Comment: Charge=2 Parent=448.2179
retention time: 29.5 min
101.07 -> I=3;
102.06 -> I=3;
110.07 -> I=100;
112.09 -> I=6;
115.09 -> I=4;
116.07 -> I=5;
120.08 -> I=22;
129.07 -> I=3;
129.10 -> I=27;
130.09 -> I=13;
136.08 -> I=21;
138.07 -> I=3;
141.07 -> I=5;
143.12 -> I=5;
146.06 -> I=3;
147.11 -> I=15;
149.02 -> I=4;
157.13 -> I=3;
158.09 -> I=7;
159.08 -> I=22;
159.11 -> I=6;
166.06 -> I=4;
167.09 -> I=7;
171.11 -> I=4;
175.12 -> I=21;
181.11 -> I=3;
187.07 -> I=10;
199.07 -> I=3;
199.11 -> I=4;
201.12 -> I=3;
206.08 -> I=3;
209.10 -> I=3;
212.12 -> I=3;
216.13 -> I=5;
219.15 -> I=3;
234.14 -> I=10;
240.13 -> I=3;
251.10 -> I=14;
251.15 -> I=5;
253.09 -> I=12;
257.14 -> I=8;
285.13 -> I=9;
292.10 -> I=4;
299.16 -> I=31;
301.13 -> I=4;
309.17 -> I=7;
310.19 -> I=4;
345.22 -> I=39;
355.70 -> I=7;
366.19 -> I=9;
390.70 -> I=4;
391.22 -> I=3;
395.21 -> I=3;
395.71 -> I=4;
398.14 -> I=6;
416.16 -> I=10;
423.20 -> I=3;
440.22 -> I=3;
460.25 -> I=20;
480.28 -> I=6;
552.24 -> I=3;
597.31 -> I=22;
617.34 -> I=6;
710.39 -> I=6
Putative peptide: DYHFVSK (confidence 0.99)
Elemental formula: C42H58N10O12
Matched intensity: 43%
Protein: BMA-DLG-1 (Bma-dlg-1, A0A0I9N4K6)
Organism: Brugia malayi
Neutral mass: 894.421 Da
Order not shown by the fragments: F4-V5
Fragment assignments:
H immonium	110.07
F immonium	120.08
y1-H2O	129.10
y1-NH3	130.09
Y immonium	136.08
y1	147.11
y2-H2O	216.13
y2	234.14
a2	251.10
y5²⁺	309.17
y6²⁺	390.70
b3-H2O	398.14
b3	416.16
y4	480.28
y5	617.34
Looks chimeric with: DALHDGLR, 2+, precursor 448.73. Ions: y1 175.12, b2 187.07, y3 345.22, y4 460.25, b5 552.24, y5 597.31, y6 710.39

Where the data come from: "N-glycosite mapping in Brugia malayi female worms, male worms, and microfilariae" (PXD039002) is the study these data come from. organism=Brugia malayi. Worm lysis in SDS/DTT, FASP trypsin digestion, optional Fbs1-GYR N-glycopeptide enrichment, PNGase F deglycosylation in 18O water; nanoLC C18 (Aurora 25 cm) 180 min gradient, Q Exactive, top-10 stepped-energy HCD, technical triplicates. The sample: material: microfilariae; time: microfilariae; treatment: PNGase F deglycosylation in 18O water; extract: total tryptic peptides (no enrichment). Digest: trypsin. The spectra come from Q Exactive, and fragmentation was by HCD.